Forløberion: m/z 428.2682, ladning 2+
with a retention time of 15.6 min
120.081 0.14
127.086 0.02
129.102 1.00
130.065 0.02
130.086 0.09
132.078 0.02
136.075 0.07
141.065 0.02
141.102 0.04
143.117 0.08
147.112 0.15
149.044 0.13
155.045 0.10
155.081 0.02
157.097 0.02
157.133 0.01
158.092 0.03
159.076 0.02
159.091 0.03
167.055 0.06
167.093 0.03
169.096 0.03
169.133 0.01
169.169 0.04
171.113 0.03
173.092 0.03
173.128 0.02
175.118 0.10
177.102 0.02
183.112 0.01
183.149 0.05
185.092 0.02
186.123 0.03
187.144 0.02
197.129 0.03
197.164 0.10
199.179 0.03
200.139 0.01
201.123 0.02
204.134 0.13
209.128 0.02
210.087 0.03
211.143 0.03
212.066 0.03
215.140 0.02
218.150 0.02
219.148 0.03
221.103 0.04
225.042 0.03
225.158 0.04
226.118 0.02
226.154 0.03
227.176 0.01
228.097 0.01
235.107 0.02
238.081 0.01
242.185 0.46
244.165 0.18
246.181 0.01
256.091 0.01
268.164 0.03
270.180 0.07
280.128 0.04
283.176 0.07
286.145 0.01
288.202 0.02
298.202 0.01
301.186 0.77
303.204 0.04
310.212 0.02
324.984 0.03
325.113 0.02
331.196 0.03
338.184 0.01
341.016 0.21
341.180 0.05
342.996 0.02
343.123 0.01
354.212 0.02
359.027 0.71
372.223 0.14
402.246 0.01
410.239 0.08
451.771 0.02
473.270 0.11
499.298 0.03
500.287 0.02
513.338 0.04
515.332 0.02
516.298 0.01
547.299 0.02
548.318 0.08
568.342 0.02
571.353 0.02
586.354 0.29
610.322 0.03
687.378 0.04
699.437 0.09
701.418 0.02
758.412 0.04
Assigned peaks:
ion	m/z
internal PG-CO	127.086
a1	129.102
y1-NH3	130.086
internal AP-CO	141.102
y1	147.112
internal PG	155.081
b1	157.097
internal AP	169.096
internal TA	173.092
y2-H2O	186.123
internal IT-CO	187.144
internal IT-H2O	197.129
internal II-CO	199.179
y2	204.134
internal IT	215.140
internal APG	226.118
internal II	227.176
a2	242.185
b2	270.180
y3-H2O	283.176
y3	301.186
y4-H2O	354.212
y4	372.223
y5	473.270
y6-H2O	568.342
y6	586.354
y7	699.437
Assignment: [+57.0215]-VIITAPGK
Estimated confidence: 45%
Other candidates: [+57.0215]-VLITAPGK (45%)
Mass alone cannot separate the I and L versions.

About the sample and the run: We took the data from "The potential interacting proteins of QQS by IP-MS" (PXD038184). The sample under study is from Arabidopsis thaliana. Recorded for this sample: material: anthers; time: flower stage 12-15; extract: immunoprecipitate. The peptides come from proteins digested with trypsin. Acquisition: HCD on LTQ.